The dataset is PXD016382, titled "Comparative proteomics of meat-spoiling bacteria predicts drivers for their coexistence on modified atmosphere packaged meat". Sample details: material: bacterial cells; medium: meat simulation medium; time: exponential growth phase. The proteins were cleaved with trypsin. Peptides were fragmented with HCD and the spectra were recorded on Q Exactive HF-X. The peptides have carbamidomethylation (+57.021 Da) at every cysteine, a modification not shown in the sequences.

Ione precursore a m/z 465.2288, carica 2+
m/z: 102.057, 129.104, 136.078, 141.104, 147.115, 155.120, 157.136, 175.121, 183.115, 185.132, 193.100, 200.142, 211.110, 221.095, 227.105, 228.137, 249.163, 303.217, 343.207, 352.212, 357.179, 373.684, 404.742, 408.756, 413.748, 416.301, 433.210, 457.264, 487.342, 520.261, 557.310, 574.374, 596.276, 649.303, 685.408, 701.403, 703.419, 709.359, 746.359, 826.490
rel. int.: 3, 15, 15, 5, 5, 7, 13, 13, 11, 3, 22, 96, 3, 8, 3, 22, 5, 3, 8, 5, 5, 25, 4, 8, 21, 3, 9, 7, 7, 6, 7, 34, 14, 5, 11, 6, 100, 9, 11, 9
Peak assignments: y1 147.115, y4 433.210, y5 596.276, y6 709.359, b2 221.095, y1-H2O 129.104, a2 193.100, immonium Y 136.078
Hits:
- GYLYGNDK	90%
Modifications: none
Calculated mass: 928.4290 Da
Matched intensity: 17%
Backbone bonds with an ion: 4 of 7
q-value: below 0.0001
From protein: protein-serine/threonine phosphatase (CKN69_10850, A0A2R8A1A0)